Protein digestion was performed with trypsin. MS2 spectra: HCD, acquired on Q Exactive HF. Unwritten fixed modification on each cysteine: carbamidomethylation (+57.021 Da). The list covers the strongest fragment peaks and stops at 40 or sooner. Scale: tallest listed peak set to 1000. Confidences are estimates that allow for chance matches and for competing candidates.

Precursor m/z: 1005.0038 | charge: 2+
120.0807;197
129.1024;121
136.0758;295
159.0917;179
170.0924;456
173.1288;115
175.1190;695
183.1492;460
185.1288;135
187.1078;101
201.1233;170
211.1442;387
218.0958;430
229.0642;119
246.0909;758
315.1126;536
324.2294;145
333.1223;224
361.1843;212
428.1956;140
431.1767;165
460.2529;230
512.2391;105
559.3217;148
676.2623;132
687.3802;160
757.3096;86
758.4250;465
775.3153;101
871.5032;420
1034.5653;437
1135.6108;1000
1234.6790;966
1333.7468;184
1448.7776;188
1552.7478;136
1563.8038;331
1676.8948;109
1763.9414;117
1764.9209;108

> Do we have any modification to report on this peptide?
The answer is no.

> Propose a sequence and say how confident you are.
1) NMSLDDVVTYIAQVVADR: 0.99

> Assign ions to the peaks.
175.1190 = y1+ +R, 361.1843 = y3+ +AD, 460.2529 = y4+ +V, 559.3217 = y5+ +V, 687.3802 = y6+ +Q, 758.4250 = y7+ +A, 871.5032 = y8+ +I, 1034.5653 = y9+ +Y, 1135.6108 = y10+ +T, 1234.6790 = y11+ +V, 1333.7468 = y12+ +V, 1448.7776 = y13+ +D, 1563.8038 = y14+ +D, 1676.8948 = y15+ +L, 1763.9414 = y16+ +S, 246.0909 = b2+ +NM, 333.1223 = b3+ +S, 676.2623 = b6+ +LDD, 229.0642 = b2-NH3+, 315.1126 = b3-H2O+, 428.1956 = b4-H2O+, 218.0958 = a2+, 173.1288 = internal SL-CO, 185.1288 = internal IA, 201.1233 = internal SL, 431.1767 = internal SLDD, 136.0758 = immonium Y

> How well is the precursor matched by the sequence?
Referenced to the computed m/z of 1005.0040, the error is -0.2 ppm.

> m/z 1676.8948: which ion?
The signal at m/z 1676.8948 corresponds to y15+, namely the last 15 residues (LDDVVTYIAQVVADR), charge 1+.

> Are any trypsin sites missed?
Zero missed sites.

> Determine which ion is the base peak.
You are looking at y10+ at m/z 1135.6108, which corresponds to the last 10 residues (TYIAQVVADR), charge 1+.